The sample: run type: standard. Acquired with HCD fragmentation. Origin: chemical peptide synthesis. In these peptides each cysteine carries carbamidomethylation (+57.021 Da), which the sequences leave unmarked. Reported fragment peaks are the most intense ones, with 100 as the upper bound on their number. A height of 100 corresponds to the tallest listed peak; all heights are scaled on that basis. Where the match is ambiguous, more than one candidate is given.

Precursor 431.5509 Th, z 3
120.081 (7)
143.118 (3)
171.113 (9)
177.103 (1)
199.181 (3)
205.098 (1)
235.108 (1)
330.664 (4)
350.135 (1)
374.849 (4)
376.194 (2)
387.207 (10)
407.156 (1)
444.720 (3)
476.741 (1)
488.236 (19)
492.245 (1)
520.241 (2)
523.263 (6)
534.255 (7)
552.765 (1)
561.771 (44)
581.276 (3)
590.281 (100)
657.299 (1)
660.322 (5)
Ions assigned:
376.194	y3
523.263	y4
660.322	y5
330.664	y5++
387.207	y6++
444.720	y7++
488.236	y8++
561.771	y9++
374.849	y9+++
590.281	y10++
171.113	b2
520.241	b5
552.765	y9-H2O++
581.276	y10-H2O++
143.118	a2
492.245	a5
177.103	int GF-CO
205.098	int GF
235.108	int FS
350.135	int FSD
407.156	int GFSD
120.081	immonium F
Peptide: LGFSDIHFNSR - 0.99
Molecular formula: C58H85N17O17; Precursor mass error: -0.0 ppm; Intensity explained: 95%